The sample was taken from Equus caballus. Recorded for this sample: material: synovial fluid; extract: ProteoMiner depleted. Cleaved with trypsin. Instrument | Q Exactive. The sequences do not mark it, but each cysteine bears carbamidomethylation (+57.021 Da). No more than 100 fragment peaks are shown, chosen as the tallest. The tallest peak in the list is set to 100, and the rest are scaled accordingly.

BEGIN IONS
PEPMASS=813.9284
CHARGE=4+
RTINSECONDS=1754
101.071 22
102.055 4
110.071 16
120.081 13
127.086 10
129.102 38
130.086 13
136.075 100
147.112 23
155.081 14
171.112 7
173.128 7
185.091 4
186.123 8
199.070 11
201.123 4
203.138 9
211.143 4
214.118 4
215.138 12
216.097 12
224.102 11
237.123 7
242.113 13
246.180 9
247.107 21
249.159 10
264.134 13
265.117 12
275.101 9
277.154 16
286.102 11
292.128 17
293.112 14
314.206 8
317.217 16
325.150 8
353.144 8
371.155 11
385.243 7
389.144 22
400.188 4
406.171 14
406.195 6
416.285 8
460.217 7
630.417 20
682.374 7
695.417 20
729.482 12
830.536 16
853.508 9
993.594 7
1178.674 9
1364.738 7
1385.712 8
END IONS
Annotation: 147.112 -> y1, 246.180 -> y2, 317.217 -> y3, 416.285 -> y4, 630.417 -> y6, 729.482 -> y7, 830.536 -> y8, 993.594 -> y9, 682.374 -> y13 2+, 292.128 -> b2, 406.171 -> b3, 129.102 -> y1-H2O, 130.086 -> y1-NH3, 275.101 -> b2-NH3, 389.144 -> b3-NH3, 101.071 -> a1, 264.134 -> a2, 127.086 -> internal GP-CO, 155.081 -> internal GP, 171.112 -> internal VA, 173.128 -> internal SL-CO, 185.091 -> internal PS, 186.123 -> internal NV-CO, 201.123 -> internal SL, 211.143 -> internal PL, 214.118 -> internal NV, 215.138 -> internal TL, 216.097 -> internal SQ, 224.102 -> internal GPS-H2O, 237.123 -> internal YT-CO, 242.113 -> internal GPS, 247.107 -> internal YT-H2O, 265.117 -> internal YT, 293.112 -> internal EY, 314.206 -> internal VTL, 371.155 -> internal PGSE, 385.243 -> internal TLVA, 695.417 -> internal PLRSLQ, 102.055 -> immonium E, 136.075 -> immonium Y
Putative peptide: QYNVGPSASQYPLRSLQPGSEYTVTLVAVK
Probability correct: 90%
Mods: none
Chemical formula: C146H230N38O46
Monoisotopic mass: 3251.6826 Da
Precursor mass error: +0.6 ppm
Matched intensity: 79%
Bonds covered: 11 of 29
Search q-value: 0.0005
Protein: Fibronectin (FN1, Q28377)